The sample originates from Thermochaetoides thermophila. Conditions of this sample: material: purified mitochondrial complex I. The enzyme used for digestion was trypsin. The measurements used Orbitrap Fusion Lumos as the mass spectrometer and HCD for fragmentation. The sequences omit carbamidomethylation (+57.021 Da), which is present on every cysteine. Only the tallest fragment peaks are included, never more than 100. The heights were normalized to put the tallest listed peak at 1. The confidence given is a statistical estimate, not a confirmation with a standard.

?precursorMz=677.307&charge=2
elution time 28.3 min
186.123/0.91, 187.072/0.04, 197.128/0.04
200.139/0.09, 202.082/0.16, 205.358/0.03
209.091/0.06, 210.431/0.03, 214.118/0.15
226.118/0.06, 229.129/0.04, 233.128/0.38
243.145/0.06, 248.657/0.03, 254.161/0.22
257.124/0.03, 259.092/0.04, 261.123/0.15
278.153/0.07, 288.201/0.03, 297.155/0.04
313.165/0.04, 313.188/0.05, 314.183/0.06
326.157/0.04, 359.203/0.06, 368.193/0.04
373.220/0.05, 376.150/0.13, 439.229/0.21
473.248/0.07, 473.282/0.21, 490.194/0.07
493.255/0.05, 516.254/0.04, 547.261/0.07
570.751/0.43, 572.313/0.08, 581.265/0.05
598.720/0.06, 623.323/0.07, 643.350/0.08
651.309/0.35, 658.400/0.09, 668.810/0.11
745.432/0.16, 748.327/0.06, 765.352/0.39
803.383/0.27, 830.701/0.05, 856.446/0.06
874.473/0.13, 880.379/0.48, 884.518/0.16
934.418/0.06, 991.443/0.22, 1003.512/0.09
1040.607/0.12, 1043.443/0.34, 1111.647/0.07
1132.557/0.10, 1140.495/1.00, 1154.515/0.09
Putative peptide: NVPYDNPDYTR
Confidence: firm
Mods: none
Monoisotopic mass: 1352.5997 Da
Bonds covered: 6 of 10
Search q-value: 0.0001
From protein: trimethyllysine dioxygenase (CTHT_0067480, G0SGT3)
Position in protein: 236-246
Neutral mass: 1352.599 Da
What each peak is: 186.12 a(2), 197.13 int. VP, 214.12 b(2), 233.13 int. PY-28, 261.12 int. PY, 326.16 y(5)^2+, 376.15 int. PYD, 439.23 y(3), 490.19 int. PYDN, 570.75 y(9)^2+, 651.31 y(5), 748.33 y(6)-17, 765.35 y(6), 880.38 y(7), 1043.44 y(8), 1140.50 y(9)
Likely co-fragmented peptide: SNYGMCAVNPSR, charge 2, m/z 678.29; its peaks: 202.08 b(2), 359.20 y(3), 473.25 y(4), 572.31 y(5), 643.35 y(6), 803.38 y(7), 934.42 y(8), 991.44 y(9), 1154.52 y(10)